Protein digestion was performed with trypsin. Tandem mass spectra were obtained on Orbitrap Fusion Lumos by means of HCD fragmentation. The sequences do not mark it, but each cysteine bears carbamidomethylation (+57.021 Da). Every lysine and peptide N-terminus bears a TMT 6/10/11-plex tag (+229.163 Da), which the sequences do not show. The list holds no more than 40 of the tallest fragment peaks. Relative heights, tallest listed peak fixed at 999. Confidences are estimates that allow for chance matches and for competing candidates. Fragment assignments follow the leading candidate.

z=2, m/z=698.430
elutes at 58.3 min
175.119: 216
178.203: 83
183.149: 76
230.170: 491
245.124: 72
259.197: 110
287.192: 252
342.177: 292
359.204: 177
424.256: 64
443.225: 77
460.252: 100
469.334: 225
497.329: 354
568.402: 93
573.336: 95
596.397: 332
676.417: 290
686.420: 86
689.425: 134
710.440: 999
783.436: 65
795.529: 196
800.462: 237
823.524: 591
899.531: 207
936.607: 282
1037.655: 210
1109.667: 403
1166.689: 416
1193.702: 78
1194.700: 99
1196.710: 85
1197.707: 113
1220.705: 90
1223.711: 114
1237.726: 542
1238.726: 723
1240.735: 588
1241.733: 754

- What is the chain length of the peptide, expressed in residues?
  It has 11 residues.

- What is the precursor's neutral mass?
  With 1.00728 as the proton mass, (m/z − 1.00728) × 2 = 1394.845 Da.

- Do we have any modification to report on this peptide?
  Modifications to report: none.

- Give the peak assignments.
  175.119 y1 +R
359.204 y3 +PS
460.252 y4 +T
573.336 y5 +I
686.420 y6 +I
800.462 y7 +N
899.531 y8 +V
1109.667 y10 +PI
287.192 b1 +G
497.329 b3 +PI
596.397 b4 +V
710.440 b5 +N
823.524 b6 +I
936.607 b7 +I
1037.655 b8 +T
245.124 y2-NH3
342.177 y3-NH3
443.225 y4-NH3
783.436 y7-NH3
259.197 a1
469.334 a3
568.402 a4
795.529 a6
689.425 precursor-H2O 2+
424.256 PIVN internal
230.170 intact tag

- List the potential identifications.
  GPIVNIITPSR
Probability: 99%

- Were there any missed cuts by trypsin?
  Missed sites: 0.

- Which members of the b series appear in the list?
  b1, b3, b4, b5, b6, b7 and b8.

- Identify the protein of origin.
  Kynureninase (Kynu, Q9CXF0), residues 385 to 395.

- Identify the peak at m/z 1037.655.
  The ion b8 gives the peak at m/z 1037.655; it corresponds to the first 8 residues (GPIVNIIT), charge 1+.